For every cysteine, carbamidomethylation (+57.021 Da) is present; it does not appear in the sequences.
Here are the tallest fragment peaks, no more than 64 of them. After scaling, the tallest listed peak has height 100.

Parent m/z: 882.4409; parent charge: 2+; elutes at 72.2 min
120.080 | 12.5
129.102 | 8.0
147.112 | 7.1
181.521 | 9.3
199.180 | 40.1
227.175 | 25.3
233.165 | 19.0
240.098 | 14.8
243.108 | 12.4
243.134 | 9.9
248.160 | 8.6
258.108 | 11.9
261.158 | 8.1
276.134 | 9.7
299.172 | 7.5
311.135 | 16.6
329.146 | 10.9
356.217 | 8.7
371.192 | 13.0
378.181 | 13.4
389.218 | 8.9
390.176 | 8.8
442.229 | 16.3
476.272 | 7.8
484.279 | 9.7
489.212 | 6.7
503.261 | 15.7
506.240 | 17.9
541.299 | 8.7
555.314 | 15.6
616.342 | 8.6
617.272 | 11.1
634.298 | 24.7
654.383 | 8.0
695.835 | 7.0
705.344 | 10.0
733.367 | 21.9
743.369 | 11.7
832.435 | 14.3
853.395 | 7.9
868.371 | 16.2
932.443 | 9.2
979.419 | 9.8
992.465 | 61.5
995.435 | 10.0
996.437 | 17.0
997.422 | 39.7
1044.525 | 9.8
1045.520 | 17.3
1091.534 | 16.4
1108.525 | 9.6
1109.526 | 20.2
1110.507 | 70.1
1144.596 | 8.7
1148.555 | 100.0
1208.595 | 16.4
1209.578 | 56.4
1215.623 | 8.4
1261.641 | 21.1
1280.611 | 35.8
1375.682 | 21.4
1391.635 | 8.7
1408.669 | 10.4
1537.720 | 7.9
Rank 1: ILEQAVLEM(+31.99)NDDLTK, 0.90
Elemental formula: C74H126N18O29S
Mass error: +0.8 ppm
Explained intensity: 43%
Source protein: Membrane-associated protein VIPP1, chloroplastic (VIPP1, Q03943)
Protein's organism: Pisum sativum
Order not shown by the fragments: N10-D11, D12-L13
Peaks accounted for: {"y9+": 1110.507, "y10+": 1209.578, "a2+": 199.180, "y8+": 997.422, "y11+": 1280.611, "b2+": 227.175, "int EQA-H2O": 311.135, "int LEQA": 442.229, "y7+": 868.371, "b5+": 555.314, "int LEQ": 371.192, "int EQA": 329.146, "y12+": 1408.669, "y6+": 705.344, "y8-H2O+": 979.419, "b4+": 484.279, "b3+": 356.217, "y12-NH3+": 1391.635, "y2+": 248.160, "y1-H2O+": 129.102, "b6+": 654.383, "y13+": 1537.720, "y4+": 476.272, "int QAV": 299.172, "y1+": 147.112, "y12-H2O++": 695.835}

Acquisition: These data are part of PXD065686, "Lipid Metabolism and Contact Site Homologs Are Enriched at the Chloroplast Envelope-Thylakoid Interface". The material is from Lathyrus oleraceus. Sample details: material: chloroplast membrane fraction; extract: sucrose gradient membrane fraction, in-gel tryptic digest. Digestion was done with trypsin. The spectra were recorded on Orbitrap Eclipse.